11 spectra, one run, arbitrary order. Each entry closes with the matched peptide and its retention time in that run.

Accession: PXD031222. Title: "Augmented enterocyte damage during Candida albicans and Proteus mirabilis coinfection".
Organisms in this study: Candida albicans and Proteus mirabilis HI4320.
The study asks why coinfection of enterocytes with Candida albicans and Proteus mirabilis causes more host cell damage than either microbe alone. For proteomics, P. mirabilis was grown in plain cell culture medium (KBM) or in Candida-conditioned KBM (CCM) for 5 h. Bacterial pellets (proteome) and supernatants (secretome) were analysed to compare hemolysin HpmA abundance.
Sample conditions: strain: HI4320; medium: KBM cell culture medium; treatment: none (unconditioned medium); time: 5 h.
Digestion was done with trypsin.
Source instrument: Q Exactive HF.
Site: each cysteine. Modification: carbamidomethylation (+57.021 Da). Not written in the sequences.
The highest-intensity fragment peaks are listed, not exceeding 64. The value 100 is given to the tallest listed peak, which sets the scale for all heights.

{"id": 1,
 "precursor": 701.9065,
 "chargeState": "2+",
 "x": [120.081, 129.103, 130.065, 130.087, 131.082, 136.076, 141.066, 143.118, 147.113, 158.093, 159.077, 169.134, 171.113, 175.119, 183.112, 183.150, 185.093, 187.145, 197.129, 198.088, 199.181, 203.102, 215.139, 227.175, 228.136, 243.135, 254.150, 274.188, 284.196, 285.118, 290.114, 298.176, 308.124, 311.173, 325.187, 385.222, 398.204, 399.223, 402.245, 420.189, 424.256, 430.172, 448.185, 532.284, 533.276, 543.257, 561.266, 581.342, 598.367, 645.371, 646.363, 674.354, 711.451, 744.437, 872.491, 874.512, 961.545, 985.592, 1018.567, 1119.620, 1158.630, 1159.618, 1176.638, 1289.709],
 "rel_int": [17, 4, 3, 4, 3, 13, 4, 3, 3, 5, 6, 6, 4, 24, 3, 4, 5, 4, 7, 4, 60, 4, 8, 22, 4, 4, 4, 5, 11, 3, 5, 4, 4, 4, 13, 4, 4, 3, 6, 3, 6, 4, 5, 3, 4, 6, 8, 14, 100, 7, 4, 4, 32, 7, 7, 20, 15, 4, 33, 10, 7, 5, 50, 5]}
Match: ILGTGSYLPVQVR (confidence 99%)
Fragment assignments:
internal GT-CO	131.082
immonium Y	136.076
internal GT-H2O	141.066
internal LG-CO	143.118
y1-NH3+	158.093
internal GT	159.077
internal PV-CO	169.134
internal LG	171.113
y1+	175.119
internal PV	197.129
a2+	199.181
b2+	227.175
internal VQ	228.136
y2+	274.188
b3+	284.196
internal GSY-H2O	290.114
internal GSY	308.124
internal PVQ	325.187
y3-NH3+	385.222
y3+	402.245
b5-H2O+	424.256
y5-NH3+	581.342
y5+	598.367
y12++	645.371
b7-H2O+	674.354
y6+	711.451
y7+	874.512
y8+	961.545
y9+	1018.567
y10+	1119.620
y11-H2O+	1158.630
y11-NH3+	1159.618
y11+	1176.638
y12+	1289.709
Recorded at 101.2 min

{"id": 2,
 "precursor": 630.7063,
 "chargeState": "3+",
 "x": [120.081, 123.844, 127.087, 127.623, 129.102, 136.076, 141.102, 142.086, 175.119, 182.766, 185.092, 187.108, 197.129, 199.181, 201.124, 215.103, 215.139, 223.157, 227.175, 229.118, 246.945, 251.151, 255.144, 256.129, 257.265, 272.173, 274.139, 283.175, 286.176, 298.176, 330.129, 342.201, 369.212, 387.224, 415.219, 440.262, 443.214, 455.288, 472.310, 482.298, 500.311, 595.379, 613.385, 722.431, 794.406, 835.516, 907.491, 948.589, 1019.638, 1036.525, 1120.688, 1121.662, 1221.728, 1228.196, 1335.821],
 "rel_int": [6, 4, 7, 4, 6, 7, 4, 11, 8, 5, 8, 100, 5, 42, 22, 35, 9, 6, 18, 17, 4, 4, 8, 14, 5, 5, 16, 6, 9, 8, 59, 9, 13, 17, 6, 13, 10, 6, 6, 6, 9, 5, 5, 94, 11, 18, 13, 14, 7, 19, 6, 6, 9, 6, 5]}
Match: DVDIIITTALIPGKPAPR (confidence 99%)
Fragment assignments:
y1+	175.119
a2+	187.108
internal IT-H2O	197.129
internal II-CO	199.181
internal DI-CO	201.124
b2+	215.103
internal IT	215.139
internal II	227.175
internal DI	229.118
y2-NH3+	255.144
internal TTA-H2O	256.129
y2+	272.173
internal TTA	274.139
internal PGK	283.175
internal TAL	286.176
b3+	330.129
internal DII	342.201
internal ITTA	387.224
a4+	415.219
y4+	440.262
b4+	443.214
internal DIII	455.288
y7+	722.431
y8+	835.516
y10+	1019.638
y11+	1120.688
y12+	1221.728
Recorded at 143.6 min

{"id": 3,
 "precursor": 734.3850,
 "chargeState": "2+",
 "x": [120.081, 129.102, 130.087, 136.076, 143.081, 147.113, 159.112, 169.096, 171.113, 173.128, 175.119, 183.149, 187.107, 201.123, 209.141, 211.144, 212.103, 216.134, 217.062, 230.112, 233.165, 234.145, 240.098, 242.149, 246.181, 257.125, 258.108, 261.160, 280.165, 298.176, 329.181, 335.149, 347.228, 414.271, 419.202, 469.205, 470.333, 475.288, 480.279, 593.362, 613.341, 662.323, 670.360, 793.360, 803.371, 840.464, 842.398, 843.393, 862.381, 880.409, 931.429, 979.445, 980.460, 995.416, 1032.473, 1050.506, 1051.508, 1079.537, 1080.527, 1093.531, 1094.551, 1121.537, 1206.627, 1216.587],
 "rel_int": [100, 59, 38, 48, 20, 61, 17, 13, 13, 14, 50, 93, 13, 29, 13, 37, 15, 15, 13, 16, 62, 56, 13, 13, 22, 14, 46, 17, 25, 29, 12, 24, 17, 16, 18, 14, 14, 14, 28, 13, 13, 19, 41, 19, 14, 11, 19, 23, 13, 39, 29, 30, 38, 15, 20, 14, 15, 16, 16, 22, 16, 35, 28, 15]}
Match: RFDTAAMSIGALSK (confidence 99%)
Fragment assignments:
immonium F	120.081
y1-H2O+	129.102
y1-NH3+	130.087
y1+	147.113
y2-H2O+	216.134
y2+	234.145
internal IGA	242.149
internal SIGA	329.181
y3+	347.228
b3+	419.202
y5+	475.288
b6+	662.323
b7+	793.360
b8-H2O+	862.381
b8+	880.409
b10+	1050.506
b10+ 13C	1051.508
b11+	1121.537
Recorded at 72.0 min

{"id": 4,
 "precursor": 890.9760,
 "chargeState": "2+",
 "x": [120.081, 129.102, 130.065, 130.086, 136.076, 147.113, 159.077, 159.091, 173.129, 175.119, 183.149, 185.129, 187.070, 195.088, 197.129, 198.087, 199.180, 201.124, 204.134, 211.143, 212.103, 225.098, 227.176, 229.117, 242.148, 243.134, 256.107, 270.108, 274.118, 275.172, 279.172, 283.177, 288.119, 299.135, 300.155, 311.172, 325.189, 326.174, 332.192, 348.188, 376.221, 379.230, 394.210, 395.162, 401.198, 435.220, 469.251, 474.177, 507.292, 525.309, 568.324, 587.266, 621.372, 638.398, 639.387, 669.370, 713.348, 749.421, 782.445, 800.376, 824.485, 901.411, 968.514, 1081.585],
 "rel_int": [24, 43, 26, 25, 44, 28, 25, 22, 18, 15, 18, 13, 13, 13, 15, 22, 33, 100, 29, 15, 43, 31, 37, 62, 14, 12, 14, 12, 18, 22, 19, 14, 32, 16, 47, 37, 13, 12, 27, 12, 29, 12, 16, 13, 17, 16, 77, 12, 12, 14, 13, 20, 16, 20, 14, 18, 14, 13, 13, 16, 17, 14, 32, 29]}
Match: DLATGEIIADLTVHGQK (confidence 99%)
Fragment assignments:
y1-H2O+	129.102
y1-NH3+	130.086
y1+	147.113
a2+	201.124
b2+	229.117
internal TGE-H2O	270.108
y2+	275.172
internal TGE	288.119
b3+	300.155
y3+	332.192
b4+	401.198
y4+	469.251
y5+	568.324
b6+	587.266
y6+	669.370
y7+	782.445
y9+	968.514
y10+	1081.585
Recorded at 134.4 min

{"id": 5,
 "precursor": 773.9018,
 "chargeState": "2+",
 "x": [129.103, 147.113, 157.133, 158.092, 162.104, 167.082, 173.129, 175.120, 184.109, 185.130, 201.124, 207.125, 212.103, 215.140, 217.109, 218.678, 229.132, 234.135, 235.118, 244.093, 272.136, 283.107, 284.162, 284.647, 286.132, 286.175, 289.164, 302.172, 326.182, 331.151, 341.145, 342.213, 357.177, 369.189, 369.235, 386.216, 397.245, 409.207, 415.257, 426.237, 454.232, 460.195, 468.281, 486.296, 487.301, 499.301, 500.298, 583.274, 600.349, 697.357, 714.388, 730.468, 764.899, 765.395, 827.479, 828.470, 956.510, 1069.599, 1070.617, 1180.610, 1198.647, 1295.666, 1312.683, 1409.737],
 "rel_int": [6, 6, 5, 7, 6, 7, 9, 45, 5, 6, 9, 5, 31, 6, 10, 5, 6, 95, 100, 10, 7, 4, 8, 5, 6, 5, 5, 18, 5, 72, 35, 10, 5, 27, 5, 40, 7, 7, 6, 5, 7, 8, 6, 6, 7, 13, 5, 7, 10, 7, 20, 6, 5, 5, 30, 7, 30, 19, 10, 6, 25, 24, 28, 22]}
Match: HPNEIELNTLPNR (confidence 99%)
Fragment assignments:
y1-NH3+	158.092
y1+	175.120
internal PN-CO	184.109
a2+	207.125
internal PN	212.103
internal TL	215.140
b2-H2O+	217.109
b2+	235.118
internal NE	244.093
y2-NH3+	272.136
y2+	289.164
b3-H2O+	331.151
internal PNE	341.145
internal NEI	357.177
y3-NH3+	369.189
y3+	386.216
internal NTLP	426.237
internal PNEI	454.232
b4-H2O+	460.195
y4+	499.301
internal PNEIE	583.274
y5+	600.349
y6-NH3+	697.357
y6+	714.388
p-H2O++	764.899
p-NH3++	765.395
y7+	827.479
y8+	956.510
y9+	1069.599
y10+	1198.647
y11-NH3+	1295.666
y11+	1312.683
y12+	1409.737
Recorded at 47.8 min

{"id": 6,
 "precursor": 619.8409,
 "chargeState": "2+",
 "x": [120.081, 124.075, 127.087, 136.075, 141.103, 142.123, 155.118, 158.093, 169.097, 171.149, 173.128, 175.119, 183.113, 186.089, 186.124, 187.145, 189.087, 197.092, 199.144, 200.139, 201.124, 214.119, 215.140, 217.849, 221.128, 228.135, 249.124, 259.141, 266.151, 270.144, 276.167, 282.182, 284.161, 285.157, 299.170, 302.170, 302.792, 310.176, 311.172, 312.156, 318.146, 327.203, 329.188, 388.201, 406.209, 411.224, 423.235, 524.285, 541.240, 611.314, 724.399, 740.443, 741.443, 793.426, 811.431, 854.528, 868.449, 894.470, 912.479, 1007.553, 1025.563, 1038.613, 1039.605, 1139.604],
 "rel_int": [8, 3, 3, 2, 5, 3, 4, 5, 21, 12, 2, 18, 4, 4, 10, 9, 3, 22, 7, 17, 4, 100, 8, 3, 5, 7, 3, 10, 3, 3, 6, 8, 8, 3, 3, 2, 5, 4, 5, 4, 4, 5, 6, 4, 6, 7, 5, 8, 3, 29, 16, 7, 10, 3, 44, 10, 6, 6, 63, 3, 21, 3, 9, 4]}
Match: VNITSLSTFTR (confidence 99%)
Fragment assignments:
immonium F	120.081
y1-NH3+	158.093
internal SL-CO	173.128
y1+	175.119
internal SL-H2O	183.113
a2+	186.124
internal IT-CO	187.145
internal TS	189.087
b2-NH3+	197.092
internal NI-CO	200.139
internal SL	201.124
b2+	214.119
internal IT	215.140
internal TF-CO	221.128
internal NI	228.135
internal TF	249.124
y2-NH3+	259.141
y2+	276.167
internal ITS-H2O	284.161
internal ITS	302.170
b3-NH3+	310.176
b3+	327.203
y3-NH3+	406.209
b4-NH3+	411.224
y3+	423.235
y4+	524.285
y5+	611.314
y6+	724.399
y7-H2O+	793.426
y7+	811.431
y8-H2O+	894.470
y8+	912.479
y9-H2O+	1007.553
y9+	1025.563
y10+	1139.604
Recorded at 85.8 min

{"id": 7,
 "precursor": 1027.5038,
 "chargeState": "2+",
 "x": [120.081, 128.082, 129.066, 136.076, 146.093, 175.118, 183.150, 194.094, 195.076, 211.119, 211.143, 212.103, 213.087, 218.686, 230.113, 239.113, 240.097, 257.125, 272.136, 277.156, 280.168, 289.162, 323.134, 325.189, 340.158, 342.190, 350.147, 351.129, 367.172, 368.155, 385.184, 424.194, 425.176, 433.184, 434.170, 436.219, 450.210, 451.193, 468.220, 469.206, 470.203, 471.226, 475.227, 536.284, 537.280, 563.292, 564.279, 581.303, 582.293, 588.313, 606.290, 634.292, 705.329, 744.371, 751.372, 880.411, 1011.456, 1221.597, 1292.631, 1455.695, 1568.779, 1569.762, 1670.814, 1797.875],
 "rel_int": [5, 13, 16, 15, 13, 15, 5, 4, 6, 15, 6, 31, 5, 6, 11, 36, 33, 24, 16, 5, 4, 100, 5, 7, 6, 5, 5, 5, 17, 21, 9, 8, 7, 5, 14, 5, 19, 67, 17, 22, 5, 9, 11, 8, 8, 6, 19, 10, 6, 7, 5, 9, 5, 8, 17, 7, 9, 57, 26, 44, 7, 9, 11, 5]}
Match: QQQTIYAPLMEYIADNR (confidence 99%)
Fragment assignments:
immonium Y	136.076
y1+	175.118
internal PL-CO	183.150
internal PL	211.143
internal QT-H2O	212.103
internal QT	230.113
b2-H2O+	239.113
b2-NH3+	240.097
b2+	257.125
y2-NH3+	272.136
internal IY	277.156
y2+	289.162
b3-H2O+	367.172
b3-NH3+	368.155
b3+	385.184
b4-H2O+	468.220
b4-NH3+	469.206
internal PLME	471.226
y4+	475.227
b5-H2O+	581.303
b5-NH3+	582.293
y5+	588.313
internal PLMEY	634.292
b6-H2O+	744.371
y6+	751.372
y7+	880.411
y8+	1011.456
y10+	1221.597
y11+	1292.631
y12+	1455.695
y13+	1568.779
y15+	1797.875
Recorded at 155.2 min

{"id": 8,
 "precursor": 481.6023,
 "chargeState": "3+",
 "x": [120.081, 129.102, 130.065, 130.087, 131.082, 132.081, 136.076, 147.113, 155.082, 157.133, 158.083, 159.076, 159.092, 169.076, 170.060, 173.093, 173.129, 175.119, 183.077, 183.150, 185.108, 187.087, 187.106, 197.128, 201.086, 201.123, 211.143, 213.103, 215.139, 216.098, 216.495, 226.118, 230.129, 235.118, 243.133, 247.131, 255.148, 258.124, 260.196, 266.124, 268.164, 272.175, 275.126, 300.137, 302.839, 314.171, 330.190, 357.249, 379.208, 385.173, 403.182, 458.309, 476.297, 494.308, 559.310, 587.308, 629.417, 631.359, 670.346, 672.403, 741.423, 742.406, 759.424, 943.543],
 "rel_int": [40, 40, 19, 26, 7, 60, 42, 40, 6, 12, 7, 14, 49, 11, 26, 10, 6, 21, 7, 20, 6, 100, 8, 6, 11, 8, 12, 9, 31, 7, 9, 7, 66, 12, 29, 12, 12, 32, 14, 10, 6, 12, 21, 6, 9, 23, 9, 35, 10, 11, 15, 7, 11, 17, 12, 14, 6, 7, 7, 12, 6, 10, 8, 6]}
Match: AWIEAIQHHPLK (confidence 98%)
Fragment assignments:
y1-H2O+	129.102
y1-NH3+	130.087
y1+	147.113
immonium W	159.092
a2+	230.129
b2+	258.124
y2+	260.196
internal IEA	314.171
y3+	357.249
internal IQH	379.208
internal QHH	403.182
y4-H2O+	476.297
y4+	494.308
y6-NH3+	742.406
y6+	759.424
y8+	943.543
Recorded at 52.5 min

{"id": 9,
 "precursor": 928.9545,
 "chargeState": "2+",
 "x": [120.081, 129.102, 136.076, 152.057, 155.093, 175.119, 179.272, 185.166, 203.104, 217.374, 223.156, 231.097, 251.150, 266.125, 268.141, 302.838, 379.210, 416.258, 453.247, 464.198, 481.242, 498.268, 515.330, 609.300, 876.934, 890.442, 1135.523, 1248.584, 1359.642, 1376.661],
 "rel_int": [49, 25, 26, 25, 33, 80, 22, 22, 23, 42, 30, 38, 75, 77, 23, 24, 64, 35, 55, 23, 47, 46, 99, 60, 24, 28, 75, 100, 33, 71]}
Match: TELHQINMEMDVLQR (confidence 99%)
Fragment assignments:
y1+	175.119
a2+	203.104
internal LH-CO	223.156
b2+	231.097
internal LH	251.150
internal HQ	266.125
internal LHQ	379.210
y3+	416.258
a4+	453.247
b4+	481.242
y4+	515.330
b5+	609.300
y7+	890.442
y9+	1135.523
y11-NH3+	1359.642
y11+	1376.661
Recorded at 89.0 min

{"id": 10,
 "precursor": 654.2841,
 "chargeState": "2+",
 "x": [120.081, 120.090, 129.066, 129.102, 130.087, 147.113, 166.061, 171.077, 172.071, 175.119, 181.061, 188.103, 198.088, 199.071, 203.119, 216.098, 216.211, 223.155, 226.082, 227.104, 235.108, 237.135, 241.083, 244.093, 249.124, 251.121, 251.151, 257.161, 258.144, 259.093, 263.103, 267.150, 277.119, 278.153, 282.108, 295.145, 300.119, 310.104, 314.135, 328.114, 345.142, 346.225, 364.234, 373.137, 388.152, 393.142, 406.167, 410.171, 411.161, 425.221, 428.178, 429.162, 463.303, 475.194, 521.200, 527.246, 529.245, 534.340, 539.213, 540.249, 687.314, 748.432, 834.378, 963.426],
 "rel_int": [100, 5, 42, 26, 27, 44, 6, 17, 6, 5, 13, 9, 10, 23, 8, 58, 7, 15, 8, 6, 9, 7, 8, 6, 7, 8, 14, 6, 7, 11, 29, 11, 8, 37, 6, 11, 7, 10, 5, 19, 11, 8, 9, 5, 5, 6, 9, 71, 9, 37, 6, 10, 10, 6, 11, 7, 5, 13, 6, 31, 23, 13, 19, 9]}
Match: TNEEFFDFMK (confidence 99%)
Fragment assignments:
immonium F	120.081
y1-H2O+	129.102
y1-NH3+	130.087
y1+	147.113
a2+	188.103
b2-H2O+	198.088
b2-NH3+	199.071
b2+	216.098
internal NE-H2O	226.082
internal FD-CO	235.108
internal EE-H2O	241.083
internal NE	244.093
internal EF-CO	249.124
internal EE	259.093
internal FD	263.103
internal FF-CO	267.150
internal EF	277.119
y2+	278.153
internal FF	295.145
b3-NH3+	328.114
b3+	345.142
internal NEE	373.137
internal FFD	410.171
y3+	425.221
internal EFFD	539.213
y4+	540.249
y5+	687.314
y6+	834.378
y7+	963.426
Probably co-isolated: HILVAVDLSPESNVLVQK (3+), giving b2+ 251.151, b3+ 364.234, b4+ 463.303, b5+ 534.340, b7+ 748.432
Recorded at 127.9 min

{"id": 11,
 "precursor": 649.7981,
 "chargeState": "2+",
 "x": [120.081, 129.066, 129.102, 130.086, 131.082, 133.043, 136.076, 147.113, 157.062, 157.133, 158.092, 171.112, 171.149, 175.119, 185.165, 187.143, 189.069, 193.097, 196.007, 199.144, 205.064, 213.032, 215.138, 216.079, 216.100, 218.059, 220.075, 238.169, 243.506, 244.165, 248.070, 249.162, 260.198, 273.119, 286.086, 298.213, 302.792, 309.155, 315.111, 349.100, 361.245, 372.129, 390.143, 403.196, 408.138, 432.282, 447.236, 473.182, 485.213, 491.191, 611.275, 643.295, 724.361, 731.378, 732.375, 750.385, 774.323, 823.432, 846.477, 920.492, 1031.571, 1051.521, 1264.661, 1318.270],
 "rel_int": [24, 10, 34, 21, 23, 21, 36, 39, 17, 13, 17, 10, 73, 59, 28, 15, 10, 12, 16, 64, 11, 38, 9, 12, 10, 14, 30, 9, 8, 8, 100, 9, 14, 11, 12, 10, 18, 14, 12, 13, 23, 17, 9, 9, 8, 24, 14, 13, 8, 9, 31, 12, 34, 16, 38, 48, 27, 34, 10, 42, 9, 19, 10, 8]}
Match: SCMGLTGCATIK (confidence 99%)
Fragment assignments:
y1-H2O+	129.102
y1-NH3+	130.086
immonium C(cam)	133.043
y1+	147.113
a2+	220.075
b2+	248.070
y2+	260.198
internal CMG	349.100
y3+	361.245
internal TGCA	390.143
y4+	432.282
y7-H2O+	732.375
y7+	750.385
y9+	920.492
y10+	1051.521
Recorded at 46.7 min